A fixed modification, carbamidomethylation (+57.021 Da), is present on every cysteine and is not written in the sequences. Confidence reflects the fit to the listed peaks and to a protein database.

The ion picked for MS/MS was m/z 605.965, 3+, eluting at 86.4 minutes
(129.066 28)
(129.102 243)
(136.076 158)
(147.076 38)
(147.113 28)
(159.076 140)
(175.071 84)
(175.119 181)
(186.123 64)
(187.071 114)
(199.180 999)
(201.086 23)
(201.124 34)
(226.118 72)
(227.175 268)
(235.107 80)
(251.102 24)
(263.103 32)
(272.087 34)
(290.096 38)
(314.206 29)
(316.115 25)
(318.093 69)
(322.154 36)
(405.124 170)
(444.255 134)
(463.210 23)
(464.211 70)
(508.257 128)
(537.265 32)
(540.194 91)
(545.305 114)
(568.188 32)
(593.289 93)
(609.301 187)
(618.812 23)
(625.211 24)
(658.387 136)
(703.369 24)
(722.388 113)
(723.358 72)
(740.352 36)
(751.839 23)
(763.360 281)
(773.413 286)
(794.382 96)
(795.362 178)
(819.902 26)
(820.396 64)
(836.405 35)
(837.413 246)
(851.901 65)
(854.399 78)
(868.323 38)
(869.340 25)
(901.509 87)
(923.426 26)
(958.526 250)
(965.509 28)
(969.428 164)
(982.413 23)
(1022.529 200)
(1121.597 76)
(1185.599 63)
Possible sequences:
1) ILSSDDYGKDLTSVM[Oxidation]R, 0.99
PTMs: oxidation on M15 | Chemical formula: C76H126N20O29S | Matched intensity: 74% | Bond coverage: 12 of 15 | From protein: Spectrin beta chain, non-erythrocytic 1 (Sptbn1, Q62261) | Species: Mus musculus | Residues the ladder does not order: S4-D6, S13-V14
Explained peaks:
| m/z | ion |
|---|---|
| 136.076 | imm. Y |
| 147.076 | internal-SS-CO |
| 175.071 | internal-SS |
| 175.119 | y(1) |
| 186.123 | internal-GK |
| 199.180 | a(2) |
| 201.124 | internal-LS |
| 227.175 | b(2) |
| 272.087 | internal-SSD-H2O |
| 290.096 | internal-SSD |
| 314.206 | b(3) |
| 318.093 | internal-SDD |
| 322.154 | y(2) |
| 405.124 | internal-SSDD |
| 444.255 | y(4)-CH4SO |
| 464.211 | internal-DYGK |
| 508.257 | y(4) |
| 545.305 | y(5)-CH4SO |
| 609.301 | y(5) |
| 658.387 | y(6)-CH4SO |
| 722.388 | y(6) |
| 751.839 | y(13) 2+ |
| 763.360 | y(14)-CH4SO 2+ |
| 773.413 | y(7)-CH4SO |
| 795.362 | y(14) 2+ |
| 819.902 | y(15)-CH4SO 2+ |
| 820.396 | y(7)-NH3 |
| 837.413 | y(7) |
| 851.901 | y(15) 2+ |
| 901.509 | y(8)-CH4SO |
| 958.526 | y(9)-CH4SO |
| 965.509 | y(8) |
| 1022.529 | y(9) |
| 1121.597 | y(10)-CH4SO |
| 1185.599 | y(10) |

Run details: Organism: Mus musculus. The study asks whether activated Gαo directly binds effector proteins in the brain. Gαo complexes were immunopurified from mouse brain lysates pretreated with GDP or GTPγS, with control IgG immunoprecipitations as negative controls, in triplicate, and analysed by LC-MS/MS to find proteins enriched with active Gαo. The sample: material: whole brain lysate immunoprecipitate; treatment: control IgG IP; extract: gel plug in-gel tryptic digest. The proteins were cleaved with trypsin. What were the spectra measured on? Q Exactive Plus.